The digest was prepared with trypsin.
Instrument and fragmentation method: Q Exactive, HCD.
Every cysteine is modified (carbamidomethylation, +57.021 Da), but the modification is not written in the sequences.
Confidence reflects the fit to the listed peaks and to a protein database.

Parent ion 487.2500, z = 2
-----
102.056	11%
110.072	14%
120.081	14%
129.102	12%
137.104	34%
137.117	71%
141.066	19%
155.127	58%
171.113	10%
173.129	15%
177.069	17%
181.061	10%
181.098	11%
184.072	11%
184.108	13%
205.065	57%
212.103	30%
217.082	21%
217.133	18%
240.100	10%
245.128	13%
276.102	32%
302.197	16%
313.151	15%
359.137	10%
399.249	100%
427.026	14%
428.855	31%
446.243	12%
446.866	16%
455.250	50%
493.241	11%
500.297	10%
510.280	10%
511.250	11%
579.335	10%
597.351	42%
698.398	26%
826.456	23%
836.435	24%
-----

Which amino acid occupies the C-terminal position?
The residue is lysine (K).

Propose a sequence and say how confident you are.
M[Oxidation]GATPTPFK[Label:13C(6)15N(2)] 99%

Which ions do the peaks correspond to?
155.13  y1
302.20  y2
399.25  y3
500.30  y4
597.35  y5
698.40  y6
826.46  y8
205.07  b2
276.10  b3
137.12  y1-H2O
579.34  y5-H2O
141.07  b2-CH4SO
212.10  b3-CH4SO
313.15  b4-CH4SO
359.14  b4-H2O
511.25  b6-CH4SO
177.07  a2
455.25  prec-CH4SO 2+
217.13  int. PF-CO
245.13  int. PF
120.08  imm(F)

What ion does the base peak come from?
You are looking at y3 at m/z 399.249, which corresponds to the last 3 residues (PFK), charge 1+.

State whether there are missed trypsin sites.
Missed cleavages: none.